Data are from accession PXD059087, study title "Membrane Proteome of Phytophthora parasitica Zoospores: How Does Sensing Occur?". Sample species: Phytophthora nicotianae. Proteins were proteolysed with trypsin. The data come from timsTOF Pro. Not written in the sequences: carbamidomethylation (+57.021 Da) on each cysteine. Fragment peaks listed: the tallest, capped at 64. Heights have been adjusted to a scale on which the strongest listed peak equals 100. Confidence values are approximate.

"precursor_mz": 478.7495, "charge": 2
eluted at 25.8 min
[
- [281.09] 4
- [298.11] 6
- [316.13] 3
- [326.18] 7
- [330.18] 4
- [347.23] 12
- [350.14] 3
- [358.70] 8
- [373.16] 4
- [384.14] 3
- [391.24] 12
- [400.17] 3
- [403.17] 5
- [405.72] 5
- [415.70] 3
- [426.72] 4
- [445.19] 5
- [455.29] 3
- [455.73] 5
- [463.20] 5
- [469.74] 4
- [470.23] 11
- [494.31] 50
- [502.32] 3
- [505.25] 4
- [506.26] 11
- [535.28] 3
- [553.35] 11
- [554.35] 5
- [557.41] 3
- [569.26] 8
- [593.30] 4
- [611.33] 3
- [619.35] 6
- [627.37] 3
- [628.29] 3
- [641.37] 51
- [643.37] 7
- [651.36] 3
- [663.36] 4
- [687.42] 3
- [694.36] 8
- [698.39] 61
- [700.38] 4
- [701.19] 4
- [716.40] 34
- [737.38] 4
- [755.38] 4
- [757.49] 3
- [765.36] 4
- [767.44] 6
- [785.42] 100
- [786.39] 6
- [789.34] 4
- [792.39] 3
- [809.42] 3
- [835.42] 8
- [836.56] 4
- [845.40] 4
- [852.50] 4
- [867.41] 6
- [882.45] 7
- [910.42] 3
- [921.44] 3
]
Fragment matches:
y3	347.23
y4	494.31
y5	641.37
y6	698.39
y7	785.42
b4	316.13
b5	463.20
y8-NH3	882.45
b4-H2O	298.11
b5-H2O	445.19
b8-H2O	792.39
parent-H2O++	469.74
parent-NH3++	470.23
Call: GNSGFFSLK
Confidence in the match: near certain
Competing matches: none in contention
Chemical formula: C44H65N11O13; Theoretical neutral mass: 955.4763 Da; Error: +8.5 ppm; Intensity explained: 54%; Backbone bonds with an ion: 5 of 8; Precursor neutral mass: 955.484 Da